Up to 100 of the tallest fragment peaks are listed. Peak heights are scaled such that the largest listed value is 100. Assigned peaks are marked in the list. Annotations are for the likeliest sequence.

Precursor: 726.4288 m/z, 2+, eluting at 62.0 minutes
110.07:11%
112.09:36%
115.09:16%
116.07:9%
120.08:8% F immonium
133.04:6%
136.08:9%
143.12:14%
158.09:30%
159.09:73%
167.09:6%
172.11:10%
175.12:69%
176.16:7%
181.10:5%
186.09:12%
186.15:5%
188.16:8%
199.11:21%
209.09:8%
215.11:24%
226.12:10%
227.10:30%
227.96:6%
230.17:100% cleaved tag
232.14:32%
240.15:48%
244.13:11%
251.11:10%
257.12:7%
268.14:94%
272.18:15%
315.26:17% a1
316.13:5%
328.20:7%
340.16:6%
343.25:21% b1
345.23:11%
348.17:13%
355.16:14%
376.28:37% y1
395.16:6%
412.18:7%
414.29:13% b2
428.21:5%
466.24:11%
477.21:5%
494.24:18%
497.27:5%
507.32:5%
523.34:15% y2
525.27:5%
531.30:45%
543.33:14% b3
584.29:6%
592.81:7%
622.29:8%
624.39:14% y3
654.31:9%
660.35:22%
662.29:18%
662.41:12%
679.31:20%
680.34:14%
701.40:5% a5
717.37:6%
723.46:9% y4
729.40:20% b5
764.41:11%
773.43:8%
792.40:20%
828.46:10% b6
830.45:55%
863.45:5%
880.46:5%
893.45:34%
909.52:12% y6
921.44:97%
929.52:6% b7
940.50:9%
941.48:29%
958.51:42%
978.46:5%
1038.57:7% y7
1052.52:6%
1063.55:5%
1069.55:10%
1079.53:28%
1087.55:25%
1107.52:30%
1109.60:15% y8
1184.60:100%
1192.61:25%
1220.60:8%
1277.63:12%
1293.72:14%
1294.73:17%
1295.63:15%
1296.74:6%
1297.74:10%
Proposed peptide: [TMT6plex]-IAEGEVTFK[TMT6plex]
Est. probability: 90%
Modifications: a TMT 6/10/11-plex tag on the N-terminus and a TMT 6/10/11-plex tag on K9
Formula: C61[13C]8H112N12[15N]2O19
Precursor error: -0.5 ppm
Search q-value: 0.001
Species: Drosophila melanogaster
Observed mass: 1450.843 Da
Specificity: one end was not made by the enzyme

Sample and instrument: Sample species: Drosophila melanogaster. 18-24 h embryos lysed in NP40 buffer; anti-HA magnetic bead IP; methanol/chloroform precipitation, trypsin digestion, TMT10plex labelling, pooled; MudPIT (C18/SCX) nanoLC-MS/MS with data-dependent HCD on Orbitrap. Experimental condition: material: embryos; time: 18-24 h after egg laying; extract: anti-HA immunoprecipitation; mixed conditions: BRWD3-HA IP and Oregon-R control IP, 3 replicates each. Digestion enzyme: trypsin. Fragmentation was carried out by HCD, with Orbitrap Fusion as the instrument.